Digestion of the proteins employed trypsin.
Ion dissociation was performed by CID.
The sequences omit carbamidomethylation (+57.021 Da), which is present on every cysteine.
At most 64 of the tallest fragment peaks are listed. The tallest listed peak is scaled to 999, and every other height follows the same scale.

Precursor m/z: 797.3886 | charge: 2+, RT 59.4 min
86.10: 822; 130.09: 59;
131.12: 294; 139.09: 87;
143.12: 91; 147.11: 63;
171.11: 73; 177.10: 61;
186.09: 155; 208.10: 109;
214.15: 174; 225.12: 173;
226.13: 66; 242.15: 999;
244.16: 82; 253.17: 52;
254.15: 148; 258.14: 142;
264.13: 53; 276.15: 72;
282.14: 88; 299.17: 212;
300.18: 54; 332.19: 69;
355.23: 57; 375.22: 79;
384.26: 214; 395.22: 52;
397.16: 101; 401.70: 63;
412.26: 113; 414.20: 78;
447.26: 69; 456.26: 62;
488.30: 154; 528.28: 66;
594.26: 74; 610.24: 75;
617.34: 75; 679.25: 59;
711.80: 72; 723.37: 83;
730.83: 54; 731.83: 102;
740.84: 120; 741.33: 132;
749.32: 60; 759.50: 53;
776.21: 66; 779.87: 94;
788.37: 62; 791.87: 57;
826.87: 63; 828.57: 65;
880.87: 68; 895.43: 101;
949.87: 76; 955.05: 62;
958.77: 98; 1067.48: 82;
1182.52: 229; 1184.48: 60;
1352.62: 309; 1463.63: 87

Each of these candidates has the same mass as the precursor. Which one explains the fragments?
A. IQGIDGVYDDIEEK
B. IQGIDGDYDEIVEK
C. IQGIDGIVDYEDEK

B
Per candidate, the matched b and y ions number 9 for A, 13 for B and 9 for C.

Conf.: 99%
Peaks accounted for: {"immonium L/I": 86.10, "y1-17": 130.09, "GI-28 internal": 143.12, "y1": 147.11, "GI internal": 171.11, "QG internal": 186.09, "a2": 214.15, "b2-17": 225.12, "b2": 242.15, "y2-18": 258.14, "y2": 276.15, "b3-17": 282.14, "b3": 299.17, "y3": 375.22, "a4": 384.26, "b4-17": 395.22, "b4": 412.26, "QGID internal": 414.20, "y4": 488.30, "y5": 617.34, "y13-18^2": 731.83, "y13^2": 740.84, "prec-18^2": 788.37, "y7": 895.43, "y9": 1067.48, "y10": 1182.52, "y12": 1352.62, "y13-17": 1463.63}